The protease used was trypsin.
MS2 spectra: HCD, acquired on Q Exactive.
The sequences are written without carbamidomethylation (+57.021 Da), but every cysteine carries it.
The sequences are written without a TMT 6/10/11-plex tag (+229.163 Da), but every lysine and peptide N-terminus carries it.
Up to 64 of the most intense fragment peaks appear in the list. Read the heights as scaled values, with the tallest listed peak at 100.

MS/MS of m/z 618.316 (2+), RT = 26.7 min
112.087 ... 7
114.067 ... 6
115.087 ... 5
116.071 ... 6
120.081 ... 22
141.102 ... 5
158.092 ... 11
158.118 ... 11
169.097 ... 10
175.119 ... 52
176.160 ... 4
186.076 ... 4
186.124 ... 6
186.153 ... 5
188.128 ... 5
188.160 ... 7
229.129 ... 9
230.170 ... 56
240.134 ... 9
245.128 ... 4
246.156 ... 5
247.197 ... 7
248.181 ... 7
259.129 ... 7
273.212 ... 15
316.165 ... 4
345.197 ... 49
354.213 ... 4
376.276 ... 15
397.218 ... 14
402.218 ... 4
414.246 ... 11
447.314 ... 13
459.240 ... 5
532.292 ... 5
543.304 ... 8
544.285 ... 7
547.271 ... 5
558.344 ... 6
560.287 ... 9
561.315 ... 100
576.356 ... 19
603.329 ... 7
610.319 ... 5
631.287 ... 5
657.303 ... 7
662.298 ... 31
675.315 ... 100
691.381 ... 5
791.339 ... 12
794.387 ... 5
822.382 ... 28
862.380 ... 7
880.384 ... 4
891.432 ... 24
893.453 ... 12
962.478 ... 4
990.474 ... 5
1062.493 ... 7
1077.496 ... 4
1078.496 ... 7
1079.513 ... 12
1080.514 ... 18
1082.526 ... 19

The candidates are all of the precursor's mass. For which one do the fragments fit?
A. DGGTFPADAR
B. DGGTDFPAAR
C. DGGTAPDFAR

The peptide is DGGTDFPAAR (B). b and y ions matched in the spectrum: 8 for A, 12 for B and 8 for C.

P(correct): 0.99
Matched peaks:
175.119 → y1
246.156 → y2
414.246 → y4
561.315 → y5
891.432 → y9
345.197 → b1
402.218 → b2
459.240 → b3
560.287 → b4
675.315 → b5
822.382 → b6
990.474 → b8
158.092 → y1-NH3
229.129 → y2-NH3
397.218 → y4-NH3
544.285 → y5-NH3
657.303 → b5-H2O
532.292 → a4
794.387 → a6
962.478 → a8
141.102 → int(PA-CO)
169.097 → int(PA)
240.134 → int(PAA)
245.128 → int(FP)
316.165 → int(FPA)
112.087 → immonium R-NH3
120.081 → immonium F
230.170 → whole tag